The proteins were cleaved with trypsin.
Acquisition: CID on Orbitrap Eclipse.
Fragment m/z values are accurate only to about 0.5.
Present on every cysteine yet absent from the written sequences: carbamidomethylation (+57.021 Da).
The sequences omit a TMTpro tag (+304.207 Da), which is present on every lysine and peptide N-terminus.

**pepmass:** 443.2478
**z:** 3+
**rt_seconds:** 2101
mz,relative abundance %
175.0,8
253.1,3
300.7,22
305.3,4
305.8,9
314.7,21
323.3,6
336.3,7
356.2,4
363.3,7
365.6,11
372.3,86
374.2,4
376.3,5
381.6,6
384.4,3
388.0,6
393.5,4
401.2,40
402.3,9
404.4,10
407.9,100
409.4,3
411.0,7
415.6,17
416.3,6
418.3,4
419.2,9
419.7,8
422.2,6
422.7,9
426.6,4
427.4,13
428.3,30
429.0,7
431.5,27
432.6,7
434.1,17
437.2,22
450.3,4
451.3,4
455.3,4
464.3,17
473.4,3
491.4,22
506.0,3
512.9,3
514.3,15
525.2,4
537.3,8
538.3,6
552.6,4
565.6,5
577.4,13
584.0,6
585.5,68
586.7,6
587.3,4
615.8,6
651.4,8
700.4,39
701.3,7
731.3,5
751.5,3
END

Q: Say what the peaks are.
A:
y3: 401.2
y4: 514.3
y5: 585.5
y6: 700.4
y7 2+: 419.2
b1: 404.4
b2: 491.4
b3 2+: 314.7
b4 2+: 372.3
b5 2+: 407.9
b6 2+: 464.3
b7 2+: 512.9
b8 2+: 577.4
a1: 376.3
y3 13C: 402.3
y6 13C: 701.3

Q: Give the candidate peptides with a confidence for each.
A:
#1 VSHDALPER | 99%

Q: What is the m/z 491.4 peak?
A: The signal at m/z 491.4 corresponds to b2, namely the first 2 residues (VS), charge 1+.

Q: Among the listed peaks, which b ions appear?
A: b1, b2, b3, b4, b5, b6, b7 and b8.